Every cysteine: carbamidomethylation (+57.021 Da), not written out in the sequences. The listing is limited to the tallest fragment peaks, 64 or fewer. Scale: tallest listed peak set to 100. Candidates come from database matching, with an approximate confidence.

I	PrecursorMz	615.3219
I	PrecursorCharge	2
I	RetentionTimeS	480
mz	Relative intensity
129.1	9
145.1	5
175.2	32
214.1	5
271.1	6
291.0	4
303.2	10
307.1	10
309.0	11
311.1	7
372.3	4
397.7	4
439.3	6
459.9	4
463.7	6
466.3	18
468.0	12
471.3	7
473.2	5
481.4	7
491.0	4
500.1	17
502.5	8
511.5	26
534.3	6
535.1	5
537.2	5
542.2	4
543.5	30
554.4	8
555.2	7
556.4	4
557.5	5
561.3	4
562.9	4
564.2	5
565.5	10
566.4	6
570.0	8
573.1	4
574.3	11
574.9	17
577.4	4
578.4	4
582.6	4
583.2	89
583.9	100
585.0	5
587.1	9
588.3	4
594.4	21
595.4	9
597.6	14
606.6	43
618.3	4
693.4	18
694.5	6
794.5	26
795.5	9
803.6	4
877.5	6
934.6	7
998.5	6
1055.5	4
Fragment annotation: [(606.6, "parent-H2O++"), (175.2, "y1"), (543.5, "y9++"), (794.5, "y6"), (594.4, "y4"), (466.3, "y3"), (693.4, "y5"), (500.1, "y8++"), (303.2, "y2"), (595.4, "y4 13C"), (795.5, "y6 13C"), (587.1, "y10++"), (471.3, "y7++"), (694.5, "y5 13C"), (998.5, "y8"), (271.1, "b4-H2O"), (214.1, "b3-H2O"), (145.1, "b2"), (537.2, "b6"), (577.4, "y4-NH3"), (1055.5, "b10"), (618.3, "b7-H2O")]
Possible peptides:
  GSSGM[Oxidation]TVKYKR, probability 0.99
Modifications: oxidation on M5
Monoisotopic mass: 1228.6234 Da
Precursor error: +4.7 ppm
Matched intensity: 38%
Neutral mass: 1228.629 Da
Order taken from the database: none

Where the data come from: The biological material was derived from Sus scrofa domesticus. Sample conditions: strain: Duroc; material: seminal plasma extracellular vesicles; method: nano-LC C18, Orbitrap Fusion Lumos, positive mode, data-dependent acquisition. The protease used was trypsin. Fragmented by HCD. The fragment scans are low resolution (about ±0.5 m/z).